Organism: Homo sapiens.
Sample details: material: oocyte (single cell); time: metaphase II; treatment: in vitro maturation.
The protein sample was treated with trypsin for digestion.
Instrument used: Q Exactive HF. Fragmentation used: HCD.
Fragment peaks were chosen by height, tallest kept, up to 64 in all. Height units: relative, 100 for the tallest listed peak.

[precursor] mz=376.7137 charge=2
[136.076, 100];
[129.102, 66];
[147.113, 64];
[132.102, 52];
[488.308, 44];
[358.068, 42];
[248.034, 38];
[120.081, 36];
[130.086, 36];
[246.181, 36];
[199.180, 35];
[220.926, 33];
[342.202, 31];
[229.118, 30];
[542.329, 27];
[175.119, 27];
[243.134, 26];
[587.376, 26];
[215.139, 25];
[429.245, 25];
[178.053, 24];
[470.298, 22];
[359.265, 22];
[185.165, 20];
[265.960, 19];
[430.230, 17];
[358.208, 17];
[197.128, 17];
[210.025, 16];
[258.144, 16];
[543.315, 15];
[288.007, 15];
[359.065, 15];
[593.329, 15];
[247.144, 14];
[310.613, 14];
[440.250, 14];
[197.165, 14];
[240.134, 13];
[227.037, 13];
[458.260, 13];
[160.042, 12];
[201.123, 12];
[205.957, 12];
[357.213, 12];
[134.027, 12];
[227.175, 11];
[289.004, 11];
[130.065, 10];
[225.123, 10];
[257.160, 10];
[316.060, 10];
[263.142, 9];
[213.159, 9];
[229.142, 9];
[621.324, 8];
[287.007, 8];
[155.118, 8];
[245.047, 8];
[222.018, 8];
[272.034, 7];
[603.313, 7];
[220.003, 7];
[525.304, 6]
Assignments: y1 +L (132.102) | b2 +LT (215.139) | b4 +AA (357.213) | b5 +T (458.260) | b6 +Y (621.324) | b2-H2O (197.128) | b5-H2O (440.250) | b6-H2O (603.313) | a6 (593.329) | imm(Y) (136.076)
Ranked matches:
1. LTAATYL (very low, 35%)